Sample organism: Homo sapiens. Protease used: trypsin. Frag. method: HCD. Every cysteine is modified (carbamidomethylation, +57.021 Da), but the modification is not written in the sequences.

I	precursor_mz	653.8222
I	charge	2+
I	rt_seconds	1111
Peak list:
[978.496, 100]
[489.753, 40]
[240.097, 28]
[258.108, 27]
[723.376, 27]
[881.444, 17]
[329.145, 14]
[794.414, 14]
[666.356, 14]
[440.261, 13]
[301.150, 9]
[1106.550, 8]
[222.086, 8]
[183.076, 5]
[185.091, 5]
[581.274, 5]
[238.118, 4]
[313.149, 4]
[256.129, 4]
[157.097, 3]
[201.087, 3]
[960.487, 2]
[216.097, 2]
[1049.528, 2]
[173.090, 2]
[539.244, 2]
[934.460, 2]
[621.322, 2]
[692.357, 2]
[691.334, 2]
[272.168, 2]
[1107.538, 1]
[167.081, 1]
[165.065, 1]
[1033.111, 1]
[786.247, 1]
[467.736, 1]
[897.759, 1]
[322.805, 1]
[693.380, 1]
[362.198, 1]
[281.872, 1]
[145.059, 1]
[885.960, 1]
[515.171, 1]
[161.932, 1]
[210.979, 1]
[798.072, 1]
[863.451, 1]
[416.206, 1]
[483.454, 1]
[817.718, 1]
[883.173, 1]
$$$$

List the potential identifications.
[+42.0106]-ASGAPSAGPEPAPR (almost certain)

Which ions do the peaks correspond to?
y10 978.496
y10^2 489.753
b3-H2O 240.097
b3 258.108
y7 723.376
y9 881.444
b4 329.145
y8 794.414
y6 666.356
y4 440.261
a4 301.150
y12 1106.550
b2-H2O 183.076
internal PS 185.091
internal APS-H2O 238.118
internal SGAP 313.149
internal APS 256.129
internal PS-CO 157.097
b2 201.087
y10-H2O 960.487
internal SGA 216.097
y11 1049.528
a2 173.090
internal PSAGPE 539.244
y2 272.168
internal PS-H2O 167.081
internal SG 145.059

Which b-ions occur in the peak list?
b2, b3 and b4.

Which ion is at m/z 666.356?
Peak at m/z 666.356, assigned y6: the last 6 residues (PEPAPR), charge 1+.

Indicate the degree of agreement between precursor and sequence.
Using the theoretical m/z of 653.8229, one obtains an error of -1.1 ppm.

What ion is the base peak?
The annotation at m/z 978.496 is y10, which stands for the last 10 residues (PSAGPEPAPR), charge 1+.